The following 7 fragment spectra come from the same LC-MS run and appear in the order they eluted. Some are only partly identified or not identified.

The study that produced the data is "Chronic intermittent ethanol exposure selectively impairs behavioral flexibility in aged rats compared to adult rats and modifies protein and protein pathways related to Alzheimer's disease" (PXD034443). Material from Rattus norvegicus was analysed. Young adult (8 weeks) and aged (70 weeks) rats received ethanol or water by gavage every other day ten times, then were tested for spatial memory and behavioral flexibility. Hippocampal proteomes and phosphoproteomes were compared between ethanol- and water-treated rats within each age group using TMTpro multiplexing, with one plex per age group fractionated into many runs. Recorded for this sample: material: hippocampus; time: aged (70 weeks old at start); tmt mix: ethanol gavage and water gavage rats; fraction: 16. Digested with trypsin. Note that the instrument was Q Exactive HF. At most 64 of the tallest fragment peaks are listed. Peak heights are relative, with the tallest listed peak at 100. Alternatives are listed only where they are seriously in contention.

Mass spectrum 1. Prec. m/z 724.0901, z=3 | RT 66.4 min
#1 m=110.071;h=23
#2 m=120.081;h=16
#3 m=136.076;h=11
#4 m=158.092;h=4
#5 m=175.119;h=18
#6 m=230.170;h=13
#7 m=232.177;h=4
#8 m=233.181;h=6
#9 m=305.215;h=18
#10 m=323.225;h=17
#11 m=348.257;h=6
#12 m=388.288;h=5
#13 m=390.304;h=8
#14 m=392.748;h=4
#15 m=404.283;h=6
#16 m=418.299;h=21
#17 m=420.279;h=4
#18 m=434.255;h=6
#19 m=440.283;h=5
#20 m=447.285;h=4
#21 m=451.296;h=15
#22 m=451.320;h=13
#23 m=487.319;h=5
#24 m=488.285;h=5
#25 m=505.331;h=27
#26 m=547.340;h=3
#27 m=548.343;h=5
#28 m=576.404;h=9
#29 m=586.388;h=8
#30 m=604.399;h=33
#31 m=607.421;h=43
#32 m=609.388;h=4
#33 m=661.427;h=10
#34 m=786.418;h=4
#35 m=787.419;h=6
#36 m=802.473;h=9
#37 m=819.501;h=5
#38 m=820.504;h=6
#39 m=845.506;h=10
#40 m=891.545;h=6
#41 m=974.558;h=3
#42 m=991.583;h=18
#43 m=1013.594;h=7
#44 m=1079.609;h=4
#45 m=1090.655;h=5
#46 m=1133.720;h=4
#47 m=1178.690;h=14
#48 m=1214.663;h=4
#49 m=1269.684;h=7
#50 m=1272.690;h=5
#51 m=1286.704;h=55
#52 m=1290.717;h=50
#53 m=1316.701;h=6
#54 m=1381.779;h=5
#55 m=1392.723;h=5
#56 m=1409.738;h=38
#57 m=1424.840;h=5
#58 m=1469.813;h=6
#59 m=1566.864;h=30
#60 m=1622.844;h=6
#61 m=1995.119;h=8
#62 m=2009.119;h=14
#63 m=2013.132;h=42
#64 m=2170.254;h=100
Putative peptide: (+304.21)-LSVPSGFSVTAPDK(+304.21)R selected as M+1 (confidence 0.99)
Peak labels:
120.081: imm F
158.092: y1-NH3+
175.119: y1+
305.215: cleaved tag
390.304: a1+
418.299: b1+
487.319: b2-H2O+
505.331: b2+
576.404: a3+
586.388: b3-H2O+
604.399: b3+
607.421: y2+
802.473: y4-NH3+
819.501: y4+
820.504: y4+ iso1
845.506: b6+
974.558: b7-H2O+
991.583: y6+
1079.609: b8+
1090.655: y7+
1381.779: y10+

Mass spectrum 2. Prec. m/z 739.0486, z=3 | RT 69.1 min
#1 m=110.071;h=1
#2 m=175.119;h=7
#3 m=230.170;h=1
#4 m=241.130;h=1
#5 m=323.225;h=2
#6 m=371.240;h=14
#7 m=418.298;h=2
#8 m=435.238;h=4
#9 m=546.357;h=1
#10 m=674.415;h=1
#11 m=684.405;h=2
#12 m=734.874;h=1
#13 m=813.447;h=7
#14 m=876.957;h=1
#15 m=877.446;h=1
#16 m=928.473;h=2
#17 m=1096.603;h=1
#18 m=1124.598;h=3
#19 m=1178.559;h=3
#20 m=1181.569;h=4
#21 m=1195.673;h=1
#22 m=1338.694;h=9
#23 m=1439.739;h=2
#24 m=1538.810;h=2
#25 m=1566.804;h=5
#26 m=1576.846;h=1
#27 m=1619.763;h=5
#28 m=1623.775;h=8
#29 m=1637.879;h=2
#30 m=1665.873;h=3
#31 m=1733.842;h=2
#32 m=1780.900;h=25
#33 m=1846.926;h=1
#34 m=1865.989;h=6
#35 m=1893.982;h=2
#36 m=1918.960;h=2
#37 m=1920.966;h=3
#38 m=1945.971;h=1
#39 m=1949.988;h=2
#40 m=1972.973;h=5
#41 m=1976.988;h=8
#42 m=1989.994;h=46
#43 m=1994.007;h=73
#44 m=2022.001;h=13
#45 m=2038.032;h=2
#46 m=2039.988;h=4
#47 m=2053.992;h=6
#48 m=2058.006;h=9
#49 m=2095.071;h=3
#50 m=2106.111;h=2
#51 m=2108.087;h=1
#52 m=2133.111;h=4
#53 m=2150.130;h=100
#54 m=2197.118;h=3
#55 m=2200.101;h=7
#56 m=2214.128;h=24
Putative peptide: (+304.21)-LQQTQAQVDEVVDIM(+15.99)R + a sodium ion in place of a proton (+21.982 Da) (site open) (confidence 0.40)
Peak labels:
175.119: y1+
371.240: y3-CH4SO+
418.298: b1+
435.238: y3+
546.357: b2+
674.415: b3+
684.405: y6-CH4SO+
813.447: y7-CH4SO+
877.446: y7+
1338.694: b9+
1538.810: a11+
1566.804: b11+
1637.879: a12+
1665.873: b12+
1733.842: y15-CH4SO+
1780.900: b13+
1865.989: a14+
1893.982: b14+

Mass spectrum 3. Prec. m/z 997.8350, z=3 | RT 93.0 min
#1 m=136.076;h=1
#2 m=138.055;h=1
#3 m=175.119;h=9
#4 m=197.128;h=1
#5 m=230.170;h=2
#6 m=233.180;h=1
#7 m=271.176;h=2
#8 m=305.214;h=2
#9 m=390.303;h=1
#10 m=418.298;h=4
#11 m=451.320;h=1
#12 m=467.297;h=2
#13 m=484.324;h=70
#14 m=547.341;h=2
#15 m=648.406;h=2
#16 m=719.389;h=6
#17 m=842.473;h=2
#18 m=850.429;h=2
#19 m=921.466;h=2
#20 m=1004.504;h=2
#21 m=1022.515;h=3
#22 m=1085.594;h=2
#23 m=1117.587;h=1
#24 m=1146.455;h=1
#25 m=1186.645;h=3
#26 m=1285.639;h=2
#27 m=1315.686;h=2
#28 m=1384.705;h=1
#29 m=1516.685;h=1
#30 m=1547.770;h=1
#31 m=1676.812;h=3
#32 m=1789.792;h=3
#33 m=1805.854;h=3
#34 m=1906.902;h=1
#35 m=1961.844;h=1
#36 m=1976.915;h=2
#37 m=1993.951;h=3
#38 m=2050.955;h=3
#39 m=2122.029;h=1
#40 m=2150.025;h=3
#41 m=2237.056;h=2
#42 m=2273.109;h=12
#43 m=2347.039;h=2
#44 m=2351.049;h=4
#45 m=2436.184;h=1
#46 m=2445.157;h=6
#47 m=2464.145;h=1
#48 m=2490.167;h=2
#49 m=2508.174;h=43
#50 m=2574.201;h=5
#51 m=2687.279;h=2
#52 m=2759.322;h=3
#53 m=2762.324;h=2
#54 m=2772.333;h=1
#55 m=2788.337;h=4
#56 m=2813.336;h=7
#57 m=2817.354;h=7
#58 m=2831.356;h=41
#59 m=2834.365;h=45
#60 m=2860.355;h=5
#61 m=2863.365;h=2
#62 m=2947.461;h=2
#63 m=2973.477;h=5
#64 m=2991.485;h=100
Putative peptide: no reliable match

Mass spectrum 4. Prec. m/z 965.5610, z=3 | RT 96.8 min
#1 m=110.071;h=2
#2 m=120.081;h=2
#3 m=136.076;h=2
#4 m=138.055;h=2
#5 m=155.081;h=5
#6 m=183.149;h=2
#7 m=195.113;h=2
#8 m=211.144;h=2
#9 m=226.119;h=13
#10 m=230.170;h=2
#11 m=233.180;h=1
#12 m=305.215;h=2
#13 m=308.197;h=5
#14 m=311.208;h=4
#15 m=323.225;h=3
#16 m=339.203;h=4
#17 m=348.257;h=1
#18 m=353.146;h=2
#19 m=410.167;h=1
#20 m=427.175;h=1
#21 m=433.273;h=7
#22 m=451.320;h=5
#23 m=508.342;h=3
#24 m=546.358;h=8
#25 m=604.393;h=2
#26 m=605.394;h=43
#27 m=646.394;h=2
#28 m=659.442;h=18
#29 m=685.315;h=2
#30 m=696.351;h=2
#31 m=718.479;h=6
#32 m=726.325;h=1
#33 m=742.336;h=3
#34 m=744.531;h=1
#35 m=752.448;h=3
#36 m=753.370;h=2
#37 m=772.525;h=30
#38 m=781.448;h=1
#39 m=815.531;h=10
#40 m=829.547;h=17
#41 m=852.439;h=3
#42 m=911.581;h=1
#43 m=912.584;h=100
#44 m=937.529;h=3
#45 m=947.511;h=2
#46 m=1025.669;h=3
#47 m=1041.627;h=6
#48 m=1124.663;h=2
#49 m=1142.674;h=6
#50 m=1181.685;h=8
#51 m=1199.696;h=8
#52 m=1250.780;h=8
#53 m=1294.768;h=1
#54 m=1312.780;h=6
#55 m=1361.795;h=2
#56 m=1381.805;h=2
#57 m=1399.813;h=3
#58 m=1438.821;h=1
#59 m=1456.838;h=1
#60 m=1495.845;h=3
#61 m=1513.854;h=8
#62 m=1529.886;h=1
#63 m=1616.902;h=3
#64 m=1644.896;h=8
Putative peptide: (+304.21)-QILLGPN(+0.98)TGLSGGMPGALPPLPGK(+304.21) (confidence 0.98)
Peak labels:
155.081: GP internal
183.149: LP-CO internal
195.113: PP internal
211.144: LP internal
226.119: PGA internal
305.215: cleaved tag
308.197: LPP internal
339.203: PGAL internal
433.273: b1+
451.320: y1+
508.342: y2+
546.358: b2+
605.394: y3+
659.442: b3+
718.479: y4+
744.531: a4+
772.525: b4+
815.531: y5+
829.547: b5+
912.584: y6+
1025.669: y7+
1041.627: b7+
1124.663: b8-H2O+
1142.674: b8+
1181.685: b9-H2O+
1199.696: b9+
1250.780: y10+
1294.768: b10-H2O+
1312.780: b10+
1399.813: b11+
1456.838: b12+
1513.854: b13+
1616.902: a14+
1644.896: b14+

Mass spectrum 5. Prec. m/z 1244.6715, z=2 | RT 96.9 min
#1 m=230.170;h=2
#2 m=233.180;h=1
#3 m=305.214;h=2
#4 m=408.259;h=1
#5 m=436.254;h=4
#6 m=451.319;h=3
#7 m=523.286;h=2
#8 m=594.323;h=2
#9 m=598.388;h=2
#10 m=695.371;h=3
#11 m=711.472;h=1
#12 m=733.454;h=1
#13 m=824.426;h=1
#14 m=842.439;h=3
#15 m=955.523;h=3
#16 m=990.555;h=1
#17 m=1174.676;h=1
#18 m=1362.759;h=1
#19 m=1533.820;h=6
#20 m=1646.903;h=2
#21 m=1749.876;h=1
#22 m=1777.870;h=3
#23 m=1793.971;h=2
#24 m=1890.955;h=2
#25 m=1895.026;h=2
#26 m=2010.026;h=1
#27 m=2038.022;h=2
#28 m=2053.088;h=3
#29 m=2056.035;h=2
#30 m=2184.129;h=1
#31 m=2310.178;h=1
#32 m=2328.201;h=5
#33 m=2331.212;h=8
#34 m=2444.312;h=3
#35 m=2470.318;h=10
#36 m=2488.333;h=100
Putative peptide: (+304.21)-MSATFIGNSTAIQELFK(+304.21) with a sodium ion in place of a proton (+21.982 Da); the site is not settled (confidence 0.90)
Peak labels:
305.214: cleaved tag
408.259: a1+
436.254: b1+
451.319: y1+
523.286: b2+
594.323: b3+
598.388: y2+
695.371: b4+
711.472: y3+
824.426: b5-H2O+
842.439: b5+
955.523: b6+
990.555: y5+
1174.676: y7+
1362.759: y9+
1533.820: y11+
1646.903: y12+
1749.876: a14+
1777.870: b14+
1793.971: y13+
1890.955: b15+
1895.026: y14+
2010.026: a16+
2038.022: b16+
2053.088: y16+
2488.333: prec+

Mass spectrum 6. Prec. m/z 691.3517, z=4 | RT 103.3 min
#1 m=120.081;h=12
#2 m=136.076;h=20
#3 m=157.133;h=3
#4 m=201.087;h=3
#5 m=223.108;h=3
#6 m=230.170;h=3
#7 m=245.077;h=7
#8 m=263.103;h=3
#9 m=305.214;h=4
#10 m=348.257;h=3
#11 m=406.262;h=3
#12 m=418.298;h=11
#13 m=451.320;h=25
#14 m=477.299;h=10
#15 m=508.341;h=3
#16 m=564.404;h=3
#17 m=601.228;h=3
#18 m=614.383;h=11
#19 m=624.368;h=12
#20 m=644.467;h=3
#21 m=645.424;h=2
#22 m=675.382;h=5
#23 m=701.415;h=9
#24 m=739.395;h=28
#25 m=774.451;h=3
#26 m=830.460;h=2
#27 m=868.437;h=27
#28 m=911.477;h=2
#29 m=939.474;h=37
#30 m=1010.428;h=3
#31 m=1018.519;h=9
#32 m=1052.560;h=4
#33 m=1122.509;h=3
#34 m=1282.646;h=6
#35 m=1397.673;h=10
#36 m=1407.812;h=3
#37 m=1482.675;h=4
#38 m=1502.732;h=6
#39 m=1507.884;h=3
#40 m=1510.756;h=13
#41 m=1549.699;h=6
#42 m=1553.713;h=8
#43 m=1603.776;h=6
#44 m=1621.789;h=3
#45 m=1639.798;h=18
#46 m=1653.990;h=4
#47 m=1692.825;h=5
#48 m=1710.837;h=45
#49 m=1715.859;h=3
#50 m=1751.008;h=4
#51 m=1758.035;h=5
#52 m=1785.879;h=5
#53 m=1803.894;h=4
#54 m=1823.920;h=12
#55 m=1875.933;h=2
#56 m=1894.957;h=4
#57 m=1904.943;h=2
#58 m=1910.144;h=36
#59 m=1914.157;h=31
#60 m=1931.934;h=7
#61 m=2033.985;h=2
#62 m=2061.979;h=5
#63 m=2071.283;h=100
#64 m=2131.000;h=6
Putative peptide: no reliable match

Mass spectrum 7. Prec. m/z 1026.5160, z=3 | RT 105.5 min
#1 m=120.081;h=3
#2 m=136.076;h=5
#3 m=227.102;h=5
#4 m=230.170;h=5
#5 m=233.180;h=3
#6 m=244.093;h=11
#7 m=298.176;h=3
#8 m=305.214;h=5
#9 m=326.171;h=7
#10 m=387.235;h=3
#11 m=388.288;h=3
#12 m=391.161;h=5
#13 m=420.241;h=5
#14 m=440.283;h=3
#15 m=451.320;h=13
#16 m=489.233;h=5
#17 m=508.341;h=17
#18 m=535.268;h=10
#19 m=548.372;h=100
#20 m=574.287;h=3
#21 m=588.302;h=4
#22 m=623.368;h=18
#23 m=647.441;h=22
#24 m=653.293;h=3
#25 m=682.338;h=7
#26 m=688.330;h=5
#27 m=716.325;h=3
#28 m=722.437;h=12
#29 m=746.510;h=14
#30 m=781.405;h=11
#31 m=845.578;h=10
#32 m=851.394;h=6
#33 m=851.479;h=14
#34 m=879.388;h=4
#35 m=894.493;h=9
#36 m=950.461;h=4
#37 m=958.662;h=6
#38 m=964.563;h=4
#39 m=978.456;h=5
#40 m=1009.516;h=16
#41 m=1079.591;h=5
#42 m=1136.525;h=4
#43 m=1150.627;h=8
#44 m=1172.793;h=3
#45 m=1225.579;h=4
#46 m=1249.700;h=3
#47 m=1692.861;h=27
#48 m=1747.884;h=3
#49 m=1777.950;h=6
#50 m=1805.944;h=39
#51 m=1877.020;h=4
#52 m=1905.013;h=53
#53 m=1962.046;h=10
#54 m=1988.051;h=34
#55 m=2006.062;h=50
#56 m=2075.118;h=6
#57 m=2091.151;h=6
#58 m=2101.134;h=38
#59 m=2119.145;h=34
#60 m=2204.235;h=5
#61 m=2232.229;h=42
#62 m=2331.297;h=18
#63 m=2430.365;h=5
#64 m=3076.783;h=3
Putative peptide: DQFPEVYVPTVFENYVADIEVDGK(+304.21) (confidence 0.99)
Peak labels:
120.081: imm F
136.076: imm Y
244.093: b2+
305.214: cleaved tag
391.161: b3+
451.320: y1+
508.341: y2+
623.368: y3+
688.330: a6+
716.325: b6+
722.437: y4+
851.394: a7+
851.479: y5+
879.388: b7+
950.461: a8+
964.563: y6+
978.456: b8+
1079.591: y7+
1150.627: y8+
1249.700: y9+